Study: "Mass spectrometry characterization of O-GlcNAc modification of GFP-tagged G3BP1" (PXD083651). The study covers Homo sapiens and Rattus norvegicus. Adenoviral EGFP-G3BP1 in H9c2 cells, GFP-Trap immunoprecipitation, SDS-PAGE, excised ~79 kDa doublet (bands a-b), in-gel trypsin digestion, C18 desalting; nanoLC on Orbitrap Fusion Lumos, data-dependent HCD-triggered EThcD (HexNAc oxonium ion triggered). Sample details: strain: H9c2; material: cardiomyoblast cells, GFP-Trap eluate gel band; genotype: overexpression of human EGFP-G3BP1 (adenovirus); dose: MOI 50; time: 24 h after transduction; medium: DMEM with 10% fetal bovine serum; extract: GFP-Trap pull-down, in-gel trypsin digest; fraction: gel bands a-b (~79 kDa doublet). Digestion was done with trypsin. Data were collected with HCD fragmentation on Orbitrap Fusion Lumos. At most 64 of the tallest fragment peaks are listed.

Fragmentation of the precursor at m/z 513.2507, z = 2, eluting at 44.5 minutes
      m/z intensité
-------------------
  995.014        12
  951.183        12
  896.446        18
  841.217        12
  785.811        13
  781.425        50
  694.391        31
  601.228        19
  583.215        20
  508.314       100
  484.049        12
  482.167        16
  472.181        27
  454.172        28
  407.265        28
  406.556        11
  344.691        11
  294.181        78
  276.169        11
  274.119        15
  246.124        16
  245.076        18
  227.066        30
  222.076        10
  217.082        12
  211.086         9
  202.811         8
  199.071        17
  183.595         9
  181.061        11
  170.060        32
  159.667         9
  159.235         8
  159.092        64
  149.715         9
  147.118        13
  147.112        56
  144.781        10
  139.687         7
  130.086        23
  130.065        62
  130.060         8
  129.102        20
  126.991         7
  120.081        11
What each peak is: 508.314 is y_4, 294.181 is y_2, 159.092 is imm(W), 147.112 is y_1, 781.425 is y_6, 694.391 is y_5, 227.066 is b_2-H2O, 407.265 is y_3, 130.086 is y_1-NH3, 129.102 is y_1-H2O, 601.228 is b_5-H2O, 245.076 is b_2, 896.446 is y_7, 246.124 is int SW-CO, 274.119 is int SW, 217.082 is a_2, 120.081 is imm(F), 276.169 is y_2-H2O
Candidate: EDSWTLFK (99%)
Elemental formula: C48H68N10O15
Calculated monoisotopic mass: 1024.4866 Da
Precursor error: +0.3 ppm
Backbone bonds with an ion: 7 of 7
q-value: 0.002
Precursor neutral mass: 1024.487 Da